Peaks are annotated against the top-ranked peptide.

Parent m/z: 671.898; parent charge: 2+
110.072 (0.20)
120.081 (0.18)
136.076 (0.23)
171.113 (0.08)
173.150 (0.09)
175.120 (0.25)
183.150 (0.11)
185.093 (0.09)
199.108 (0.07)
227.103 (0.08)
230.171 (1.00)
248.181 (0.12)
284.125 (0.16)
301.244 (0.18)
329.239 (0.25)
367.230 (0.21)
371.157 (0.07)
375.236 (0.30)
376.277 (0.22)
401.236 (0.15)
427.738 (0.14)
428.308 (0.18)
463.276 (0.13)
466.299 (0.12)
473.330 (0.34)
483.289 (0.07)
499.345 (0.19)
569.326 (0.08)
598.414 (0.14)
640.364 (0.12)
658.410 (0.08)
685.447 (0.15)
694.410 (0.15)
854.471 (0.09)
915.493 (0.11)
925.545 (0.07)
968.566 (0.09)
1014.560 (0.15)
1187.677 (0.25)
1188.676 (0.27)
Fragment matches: y1 at 175.120, y3 at 375.236, y9 at 915.493, y10 at 1014.560, b1 at 329.239, b2 at 428.308, b3 at 499.345, b4 at 598.414, b5 at 685.447, b8 at 968.566, a1 at 301.244, internal PAN(deam) at 284.125, internal SPAN(deam) at 371.157, tag ion at 230.171
Top hit: (tmt)-VVAVSPAN(deam)ISR
Estimated confidence: high, 99%
Modified residues: a TMT 6/10/11-plex tag on the N-terminus and deamidation on N8; Formula: C56[13C]4H104N15[15N]O18; Observed mass: 1341.781 Da

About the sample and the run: The sample derives from Mus musculus. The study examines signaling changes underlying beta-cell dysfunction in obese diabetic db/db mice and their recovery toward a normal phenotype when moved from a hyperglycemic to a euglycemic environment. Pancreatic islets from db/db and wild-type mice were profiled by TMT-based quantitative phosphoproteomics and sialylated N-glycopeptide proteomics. Recorded for this sample: strain: C57BL/6J; material: pancreatic islets.